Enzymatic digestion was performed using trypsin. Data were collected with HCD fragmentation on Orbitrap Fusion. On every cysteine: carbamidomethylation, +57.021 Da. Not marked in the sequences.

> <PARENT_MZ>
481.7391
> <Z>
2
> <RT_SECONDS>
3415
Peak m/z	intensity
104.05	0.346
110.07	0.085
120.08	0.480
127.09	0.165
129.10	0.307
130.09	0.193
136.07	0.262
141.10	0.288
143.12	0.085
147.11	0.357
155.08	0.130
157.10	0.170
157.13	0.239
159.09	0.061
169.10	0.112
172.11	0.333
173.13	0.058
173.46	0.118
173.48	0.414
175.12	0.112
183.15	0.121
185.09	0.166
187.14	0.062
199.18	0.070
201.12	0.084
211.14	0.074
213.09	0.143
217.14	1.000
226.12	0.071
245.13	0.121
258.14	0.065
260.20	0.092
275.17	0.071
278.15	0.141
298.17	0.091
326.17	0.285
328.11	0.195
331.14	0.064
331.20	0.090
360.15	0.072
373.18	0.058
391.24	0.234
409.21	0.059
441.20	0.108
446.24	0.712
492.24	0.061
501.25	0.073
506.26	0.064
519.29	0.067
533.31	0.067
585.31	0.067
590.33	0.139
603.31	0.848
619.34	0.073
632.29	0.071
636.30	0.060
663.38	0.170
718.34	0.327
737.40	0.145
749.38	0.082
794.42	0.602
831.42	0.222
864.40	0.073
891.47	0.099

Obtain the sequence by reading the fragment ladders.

With m/z 481.7391 and charge 2+, the precursor has a neutral mass of 961.464 Da.

Series: y; read from: C-terminus; start: water plus a proton (19.018):
y1 147.11: +128.09 = K
y2 278.15: +131.04 = M
y3 391.24: +113.09 = L/I
y4 506.26: +115.02 = D
y5 603.31: +97.05 = P
y6 718.34: +115.03 = D
y7 831.42: +113.08 = L/I
From: last y ion; to: whole peptide (MH+); difference: 131.05 = M

b ladder (N-terminus first), start = proton (1.007):
b2 245.13: +244.12 = a gap that could be F + P, or L/I + M
b3 360.15: +115.02 = D

Match = MLDPDLMK, mass (calc.) = 961.461 Da. These steps cannot tell L from I.

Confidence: 99%
Fragment annotation: y1 +K 147.11, y2 +M 278.15, y3 +L 391.24, y4 +D 506.26, y5 +P 603.31, y6 +D 718.34, y7 +L 831.42, b2 +ML 245.13, b3 +D 360.15, y1-H2O 129.10, y1-NH3 130.09, a2 217.14, int LDP 326.17, int DPD 328.11, int LDPD 441.20, immonium M 104.05